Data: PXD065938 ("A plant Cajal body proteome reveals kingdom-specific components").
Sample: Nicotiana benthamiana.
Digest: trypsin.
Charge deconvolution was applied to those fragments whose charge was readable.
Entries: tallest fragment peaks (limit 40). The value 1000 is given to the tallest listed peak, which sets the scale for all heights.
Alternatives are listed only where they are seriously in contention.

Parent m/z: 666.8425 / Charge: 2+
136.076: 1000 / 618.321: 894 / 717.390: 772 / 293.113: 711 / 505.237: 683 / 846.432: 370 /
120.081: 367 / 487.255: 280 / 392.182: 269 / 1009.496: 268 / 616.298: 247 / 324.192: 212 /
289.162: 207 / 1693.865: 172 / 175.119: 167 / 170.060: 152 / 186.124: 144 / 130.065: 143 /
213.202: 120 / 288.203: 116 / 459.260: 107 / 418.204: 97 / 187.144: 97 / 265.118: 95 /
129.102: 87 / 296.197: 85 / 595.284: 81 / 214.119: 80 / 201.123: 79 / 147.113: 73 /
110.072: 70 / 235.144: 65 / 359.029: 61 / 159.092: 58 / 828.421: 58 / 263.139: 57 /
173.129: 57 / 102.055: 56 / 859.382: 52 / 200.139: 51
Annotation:
175.119 → y1
289.162 → y2
418.204 → y3
505.237 → y4
618.321 → y5
717.390 → y6
846.432 → y7
1009.496 → y8
324.192 → b3
487.255 → b4
616.298 → b5
828.421 → y7-H2O
296.197 → a3
459.260 → a4
173.129 → int(IS-CO)
201.123 → int(IS)
235.144 → int(VY-CO)
263.139 → int(VY)
265.118 → int(YE-CO)
293.113 → int(YE)
392.182 → int(VYE)
102.055 → immonium E
136.076 → immonium Y
Assignment: [Gln->pyro-Glu]-QLVYEVISENR (very strong, 99%)
Modifications: cyclisation to pyroglutamate on the N-terminus; Formula: C59H93N15O20; Monoisotopic mass: 1331.6721 Da; Precursor mass error: -1.3 ppm; Intensity explained: 78%; Bond coverage: 8 of 10; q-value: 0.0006; Measured neutral mass: 1331.670 Da; Order not fixed by the main ion series: Q1-V3